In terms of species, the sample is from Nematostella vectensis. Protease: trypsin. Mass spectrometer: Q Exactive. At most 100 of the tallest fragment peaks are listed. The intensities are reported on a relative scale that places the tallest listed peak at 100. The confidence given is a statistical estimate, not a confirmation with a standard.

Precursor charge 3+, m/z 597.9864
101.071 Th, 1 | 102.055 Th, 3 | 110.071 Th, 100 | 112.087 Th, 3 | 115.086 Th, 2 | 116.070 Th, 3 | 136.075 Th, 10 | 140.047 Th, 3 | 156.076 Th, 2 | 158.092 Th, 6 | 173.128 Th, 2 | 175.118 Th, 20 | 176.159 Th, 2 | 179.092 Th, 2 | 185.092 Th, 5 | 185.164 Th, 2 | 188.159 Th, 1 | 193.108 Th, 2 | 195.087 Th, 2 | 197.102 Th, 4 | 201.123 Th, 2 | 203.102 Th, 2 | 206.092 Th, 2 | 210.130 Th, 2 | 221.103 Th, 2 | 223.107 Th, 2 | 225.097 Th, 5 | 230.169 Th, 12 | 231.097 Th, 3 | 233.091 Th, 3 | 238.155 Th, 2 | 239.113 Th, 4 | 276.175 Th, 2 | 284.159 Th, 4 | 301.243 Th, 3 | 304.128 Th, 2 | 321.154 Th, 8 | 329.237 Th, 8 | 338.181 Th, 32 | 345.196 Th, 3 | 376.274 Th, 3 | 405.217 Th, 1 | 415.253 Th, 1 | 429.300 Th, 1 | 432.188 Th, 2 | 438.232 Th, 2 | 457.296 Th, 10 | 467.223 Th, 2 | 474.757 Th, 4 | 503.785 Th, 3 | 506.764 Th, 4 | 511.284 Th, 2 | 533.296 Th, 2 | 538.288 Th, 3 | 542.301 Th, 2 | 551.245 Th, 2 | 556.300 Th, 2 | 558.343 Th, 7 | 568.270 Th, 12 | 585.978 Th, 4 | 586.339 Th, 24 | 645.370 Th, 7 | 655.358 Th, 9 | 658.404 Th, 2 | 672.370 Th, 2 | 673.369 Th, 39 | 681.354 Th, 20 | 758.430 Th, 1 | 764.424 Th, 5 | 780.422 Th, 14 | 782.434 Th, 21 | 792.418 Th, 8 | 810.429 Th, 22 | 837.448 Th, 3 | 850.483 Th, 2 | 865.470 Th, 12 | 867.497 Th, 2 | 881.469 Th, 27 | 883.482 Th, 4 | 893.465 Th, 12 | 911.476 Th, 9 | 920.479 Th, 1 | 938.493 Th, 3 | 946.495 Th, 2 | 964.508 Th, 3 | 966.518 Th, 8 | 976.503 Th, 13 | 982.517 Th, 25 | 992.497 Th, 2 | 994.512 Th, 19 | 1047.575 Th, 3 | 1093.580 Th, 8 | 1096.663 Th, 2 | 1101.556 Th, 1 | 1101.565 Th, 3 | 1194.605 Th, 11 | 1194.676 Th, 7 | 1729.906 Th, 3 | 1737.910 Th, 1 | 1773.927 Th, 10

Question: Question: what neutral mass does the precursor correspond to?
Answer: First m/z − 1.00728, then × 3: 1790.937 Da.

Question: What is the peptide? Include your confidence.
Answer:
1. (+229.16)-VQESHTTVITEYR | almost certain, 99%

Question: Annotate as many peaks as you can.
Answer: 101.071 -> Q immonium, 102.055 -> E immonium, 110.071 -> H immonium, 112.087 -> R-NH3 immonium, 136.075 -> Y immonium, 158.092 -> y1-NH3, 173.128 -> internal-TV-CO, 175.118 -> y1, 185.092 -> internal-TT-H2O, 197.102 -> internal-SH-CO, 201.123 -> internal-TV, 203.102 -> internal-TT, 221.103 -> internal-HT-H2O, 225.097 -> internal-SH, 230.169 -> whole tag, 231.097 -> internal-TE, 239.113 -> internal-HT, 301.243 -> a1, 321.154 -> y2-NH3, 329.237 -> b1, 338.181 -> y2, 415.253 -> internal-TTVI, 429.300 -> a2, 457.296 -> b2, 467.223 -> y3, 506.764 -> b7(2+), 551.245 -> y4-NH3, 556.300 -> b8(2+), 558.343 -> a3, 568.270 -> y4, 586.339 -> b3, 645.370 -> a4, 655.358 -> b4-H2O, 673.369 -> b4, 681.354 -> y5, 780.422 -> y6, 782.434 -> a5, 792.418 -> b5-H2O, 810.429 -> b5, 881.469 -> y7, 883.482 -> a6, 893.465 -> b6-H2O, 911.476 -> b6, 964.508 -> y8-H2O, 982.517 -> y8, 994.512 -> b7-H2O, 1093.580 -> b8-H2O, 1101.565 -> y9-H2O

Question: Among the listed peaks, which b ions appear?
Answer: b1, b2, b3, b4, b5, b6, b7 and b8.

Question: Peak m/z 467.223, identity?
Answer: The ion at m/z 467.223 is y3, corresponding to the last 3 residues (EYR), charge 1+.

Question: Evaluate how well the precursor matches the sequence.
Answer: Computed m/z 597.9861, giving +0.4 ppm error.